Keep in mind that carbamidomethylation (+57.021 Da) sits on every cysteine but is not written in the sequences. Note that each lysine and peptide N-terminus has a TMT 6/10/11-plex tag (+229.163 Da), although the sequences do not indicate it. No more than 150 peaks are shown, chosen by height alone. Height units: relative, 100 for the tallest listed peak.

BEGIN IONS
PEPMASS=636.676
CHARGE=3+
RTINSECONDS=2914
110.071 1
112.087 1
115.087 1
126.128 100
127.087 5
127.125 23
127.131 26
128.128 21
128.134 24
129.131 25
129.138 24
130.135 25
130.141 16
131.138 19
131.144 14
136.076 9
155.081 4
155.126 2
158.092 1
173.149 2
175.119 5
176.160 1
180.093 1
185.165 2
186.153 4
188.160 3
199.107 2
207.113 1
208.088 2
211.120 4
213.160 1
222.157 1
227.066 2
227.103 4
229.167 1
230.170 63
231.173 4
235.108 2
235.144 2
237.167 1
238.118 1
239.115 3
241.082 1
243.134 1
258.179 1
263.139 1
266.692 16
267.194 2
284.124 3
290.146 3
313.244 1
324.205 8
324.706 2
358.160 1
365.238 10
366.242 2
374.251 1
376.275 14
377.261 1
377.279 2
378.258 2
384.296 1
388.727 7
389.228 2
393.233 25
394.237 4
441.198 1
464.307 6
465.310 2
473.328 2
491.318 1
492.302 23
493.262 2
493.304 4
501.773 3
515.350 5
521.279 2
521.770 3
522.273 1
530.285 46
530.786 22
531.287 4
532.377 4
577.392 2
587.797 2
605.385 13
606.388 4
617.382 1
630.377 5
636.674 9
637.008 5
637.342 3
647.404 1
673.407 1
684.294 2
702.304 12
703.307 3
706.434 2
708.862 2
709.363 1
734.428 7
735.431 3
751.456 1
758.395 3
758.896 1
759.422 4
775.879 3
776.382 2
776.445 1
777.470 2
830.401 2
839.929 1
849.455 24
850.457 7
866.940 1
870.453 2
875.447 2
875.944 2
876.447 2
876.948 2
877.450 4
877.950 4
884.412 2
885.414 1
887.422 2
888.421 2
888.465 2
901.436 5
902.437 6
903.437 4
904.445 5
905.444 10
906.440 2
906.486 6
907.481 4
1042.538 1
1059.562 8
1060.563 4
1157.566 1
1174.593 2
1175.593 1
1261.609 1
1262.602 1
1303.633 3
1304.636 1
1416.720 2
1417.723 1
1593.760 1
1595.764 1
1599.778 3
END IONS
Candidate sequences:
- YVLEDGPEEDRK - 0.99
Modifications: only the fixed ones | Calculated monoisotopic mass: 1907.0042 Da | Bond coverage: 10 of 11 | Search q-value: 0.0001
Fragment assignments:
376.275 → y1 +K
532.377 → y2 +R
266.692 → y2^2
647.404 → y3 +D
324.205 → y3^2
776.445 → y4 +E
388.727 → y4^2
501.773 → y6^2 +PE
1059.562 → y7 +G
530.285 → y7^2
1174.593 → y8 +D
587.797 → y8^2
1303.633 → y9 +E
1416.720 → y10 +L
708.862 → y10^2
758.395 → y11^2 +V
393.233 → b1 +Y
492.302 → b2 +V
605.385 → b3 +L
734.428 → b4 +E
849.455 → b5 +D
1261.609 → b9
515.350 → y2-17
258.179 → y2-17^2
630.377 → y3-17
759.422 → y4-17
493.262 → y6-17^2
1042.538 → y7-17
521.279 → y7-18^2
521.770 → y7-17^2
1157.566 → y8-17
888.465 → b6-18
365.238 → a1
464.307 → a2
577.392 → a3
706.434 → a4
636.674 → p^3
127.087 → internal GP-28
155.081 → internal GP
185.165 → internal VL-28
199.107 → internal PE-28
213.160 → internal VL
227.103 → internal PE
243.134 → internal LE
284.124 → internal GPE
358.160 → internal LED
112.087 → R-17 immonium
136.076 → Y immonium
230.170 → intact tag
126.128 → tag reporter
127.125 → tag reporter
127.131 → tag reporter
128.128 → tag reporter
128.134 → tag reporter
129.131 → tag reporter
129.138 → tag reporter
130.135 → tag reporter
130.141 → tag reporter
131.138 → tag reporter
131.144 → tag reporter
231.173 → intact tag+i
267.194 → y2^2+i
324.706 → y3^2+i
366.242 → a1+i
377.279 → y1+i
389.228 → y4^2+i
394.237 → b1+i
465.310 → a2+i
493.304 → b2+i
522.273 → y7-17^2+i
530.786 → y7^2+i
531.287 → y7^2+2i
606.388 → b3+i
637.008 → p^3+i
637.342 → p^3+2i
709.363 → y10^2+i
735.431 → b4+i
758.896 → y11^2+i
850.457 → b5+i
1060.563 → y7+i
1175.593 → y8+i
1262.602 → b9+i
1304.636 → y9+i
1417.723 → y10+i

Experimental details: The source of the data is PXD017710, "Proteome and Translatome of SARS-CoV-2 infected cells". In terms of species, the sample is from Homo sapiens. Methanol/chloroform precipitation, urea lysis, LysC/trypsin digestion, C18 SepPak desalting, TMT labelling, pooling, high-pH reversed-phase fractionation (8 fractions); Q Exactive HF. Sample conditions: run type: fraction series; material: cells; fraction: 1. The protease used was trypsin. Acquisition details: instrument Q Exactive HF, fragmentation HCD.